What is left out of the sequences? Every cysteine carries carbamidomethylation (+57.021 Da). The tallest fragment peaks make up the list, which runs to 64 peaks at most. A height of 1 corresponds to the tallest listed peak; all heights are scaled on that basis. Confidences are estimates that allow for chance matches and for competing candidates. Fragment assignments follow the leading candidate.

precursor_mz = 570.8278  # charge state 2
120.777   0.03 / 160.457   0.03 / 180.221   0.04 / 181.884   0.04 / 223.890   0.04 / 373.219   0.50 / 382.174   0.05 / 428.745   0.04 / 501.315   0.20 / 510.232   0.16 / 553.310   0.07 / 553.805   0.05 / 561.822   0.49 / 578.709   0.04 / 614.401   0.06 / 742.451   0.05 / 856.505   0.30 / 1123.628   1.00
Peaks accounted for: y3 at 373.219, precursor-H2O++ at 561.822, y7 at 856.505, y4 at 501.315, b5-NH3 at 510.232, y5 at 614.401, y6 at 742.451, b4-NH3 at 382.174, y7++ at 428.745
Top hit: QGVNQLKPTR
Reliability: 99%
PTMs: none; Chemical formula: C48H85N17O15; Precursor error: -0.1 ppm; Share of listed intensity explained: 58%; Cleavages seen: 5 of 9; Order taken from the database: Q1-V3, P8-R10

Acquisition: Organisms in this study: Spodoptera frugiperda and Trichoplusia ni. The sample: strain: High Five; material: cells; extract: tryptic peptides, high pH reversed-phase prefractionated; method: MaxQuant Andromeda peak list, HCD FTMS. The sample was digested using trypsin. Fragment m/z values are singly charged equivalents where a charge could be assigned, and as recorded otherwise.